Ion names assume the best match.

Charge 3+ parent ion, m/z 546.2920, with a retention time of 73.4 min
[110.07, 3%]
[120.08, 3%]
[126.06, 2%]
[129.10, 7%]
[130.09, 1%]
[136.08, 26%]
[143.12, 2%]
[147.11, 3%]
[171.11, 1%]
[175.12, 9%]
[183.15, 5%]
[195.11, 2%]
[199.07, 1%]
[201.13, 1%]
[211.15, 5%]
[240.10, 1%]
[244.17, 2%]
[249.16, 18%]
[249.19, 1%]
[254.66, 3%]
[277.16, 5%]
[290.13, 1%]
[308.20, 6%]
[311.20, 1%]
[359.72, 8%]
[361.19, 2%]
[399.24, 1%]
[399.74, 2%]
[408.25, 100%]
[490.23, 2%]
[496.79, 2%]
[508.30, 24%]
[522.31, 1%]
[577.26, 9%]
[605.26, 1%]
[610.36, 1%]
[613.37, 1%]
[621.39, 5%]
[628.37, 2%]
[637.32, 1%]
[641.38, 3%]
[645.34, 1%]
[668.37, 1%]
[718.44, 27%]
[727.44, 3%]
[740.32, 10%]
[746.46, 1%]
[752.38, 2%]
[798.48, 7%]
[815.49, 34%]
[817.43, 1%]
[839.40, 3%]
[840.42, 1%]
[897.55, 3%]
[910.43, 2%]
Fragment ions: 175.12: y1 +R, 361.19: y3 +AD, 490.23: y4 +E, 577.26: y5 +S, 740.32: y6 +Y, 839.40: y7 +V, 910.43: y8 +A, 628.37: b6, 727.44: b7 +V, 798.48: b8 +A, 399.74: b8++, 897.55: b9 +V, 610.36: b6-H2O, 136.08: imm Y
Leading candidate: KLGVQ(deam)TVAVYSEADR
Assignment confidence: 95%
Could also be: -
Mods: deamidation on Q5
Formula: C71H117N19O25
Monoisotopic mass: 1635.8468 Da
Matched intensity: 22%
Backbone bonds with an ion: 8 of 14
Order not fixed by the main ion series: K1-T6, A13-D14

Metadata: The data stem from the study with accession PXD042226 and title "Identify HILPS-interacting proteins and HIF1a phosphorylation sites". The analysed material came from Homo sapiens. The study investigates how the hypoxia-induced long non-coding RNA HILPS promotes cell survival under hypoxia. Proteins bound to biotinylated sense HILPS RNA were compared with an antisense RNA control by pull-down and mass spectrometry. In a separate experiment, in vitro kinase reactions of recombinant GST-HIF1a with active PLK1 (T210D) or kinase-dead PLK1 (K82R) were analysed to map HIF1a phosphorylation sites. Recorded for this sample: material: RNA pull-down eluate; treatment: bait: biotinylated sense HILPS RNA. The sample was digested using trypsin. Mass spectrometer Q Exactive, fragmentation HCD.